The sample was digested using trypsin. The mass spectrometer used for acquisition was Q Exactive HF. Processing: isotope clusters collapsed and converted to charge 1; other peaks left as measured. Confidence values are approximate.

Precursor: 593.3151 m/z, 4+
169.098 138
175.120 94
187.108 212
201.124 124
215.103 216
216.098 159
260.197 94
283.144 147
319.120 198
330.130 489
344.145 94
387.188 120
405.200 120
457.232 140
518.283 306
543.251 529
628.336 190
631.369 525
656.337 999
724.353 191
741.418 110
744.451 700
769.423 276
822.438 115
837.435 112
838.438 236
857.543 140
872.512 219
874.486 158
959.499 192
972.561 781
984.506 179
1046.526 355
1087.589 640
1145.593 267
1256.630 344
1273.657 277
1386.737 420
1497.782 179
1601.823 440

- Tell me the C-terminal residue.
  Lysine (K)

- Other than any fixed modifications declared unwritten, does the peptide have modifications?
  No modification to report.

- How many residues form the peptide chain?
  20 amino acid residues.

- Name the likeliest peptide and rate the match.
  RQEELLSQIQVSHQEFSALK (confident, 99%)

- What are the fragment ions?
  656.337 → b5+
543.251 → b4+
1601.823 → y14+
1386.737 → y12+
1046.526 → y9+
1256.630 → y11-NH3+
1273.657 → y11+
769.423 → b6+
1145.593 → y10+
838.438 → b7-H2O+
187.108 → internal VS
959.499 → y8+
1497.782 → y13-NH3+
984.506 → b8+
216.098 → internal SQ
169.098 → internal VS-H2O
201.124 → y4-NH3++
822.438 → y7+
260.197 → y2+

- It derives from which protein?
  Programmed cell death 6-interacting protein (pdcd6ip, A0A8M2B6D5), residues 623 to 642.

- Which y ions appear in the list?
  y2, y7, y8, y9, y10, y11, y12 and y14.